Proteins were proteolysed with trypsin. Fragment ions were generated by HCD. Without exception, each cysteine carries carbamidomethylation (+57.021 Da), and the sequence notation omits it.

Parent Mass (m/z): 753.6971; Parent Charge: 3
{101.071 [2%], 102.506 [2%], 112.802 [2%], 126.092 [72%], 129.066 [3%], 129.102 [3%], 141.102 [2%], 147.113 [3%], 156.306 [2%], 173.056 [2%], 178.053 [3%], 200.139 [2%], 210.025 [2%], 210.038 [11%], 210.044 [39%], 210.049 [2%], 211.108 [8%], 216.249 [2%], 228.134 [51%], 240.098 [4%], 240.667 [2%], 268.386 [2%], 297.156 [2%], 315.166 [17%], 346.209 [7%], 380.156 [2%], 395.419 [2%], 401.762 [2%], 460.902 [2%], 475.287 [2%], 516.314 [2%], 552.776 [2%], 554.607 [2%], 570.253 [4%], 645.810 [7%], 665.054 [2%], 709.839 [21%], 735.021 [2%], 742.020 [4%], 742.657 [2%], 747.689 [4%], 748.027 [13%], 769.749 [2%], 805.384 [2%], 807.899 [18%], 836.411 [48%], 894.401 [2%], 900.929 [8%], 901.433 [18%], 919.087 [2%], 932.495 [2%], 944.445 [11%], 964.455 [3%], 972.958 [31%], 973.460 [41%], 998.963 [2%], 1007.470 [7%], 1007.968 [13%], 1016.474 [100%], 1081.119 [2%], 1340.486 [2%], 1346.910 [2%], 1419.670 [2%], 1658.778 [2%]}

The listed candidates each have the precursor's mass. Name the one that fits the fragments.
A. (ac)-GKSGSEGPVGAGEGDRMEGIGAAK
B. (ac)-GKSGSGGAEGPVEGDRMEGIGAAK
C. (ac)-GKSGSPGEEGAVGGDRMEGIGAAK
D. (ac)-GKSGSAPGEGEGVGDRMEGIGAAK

A

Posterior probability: 95%
Ions assigned:
* 101.071 = internal-GA-CO
* 129.066 = internal-GA
* 129.102 = y1-H2O
* 147.113 = y1
* 173.056 = internal-GD
* 200.139 = a2
* 211.108 = b2-NH3
* 228.134 = b2
* 297.156 = b3-H2O
* 315.166 = b3
* 346.209 = y4
* 516.314 = y6
* 552.776 = y11²⁺
* 570.253 = b6-H2O
* 645.810 = y13²⁺
* 709.839 = y15²⁺
* 747.689 = p-H2O³⁺
* 807.899 = y17²⁺
* 836.411 = y18²⁺
* 900.929 = y19²⁺
* 901.433 = y19²⁺+i
* 932.495 = y9
* 944.445 = y20²⁺
* 972.958 = y21²⁺
* 973.460 = y21²⁺+i
* 1007.470 = y22-H2O²⁺
* 1007.968 = y22-NH3²⁺
* 1016.474 = y22²⁺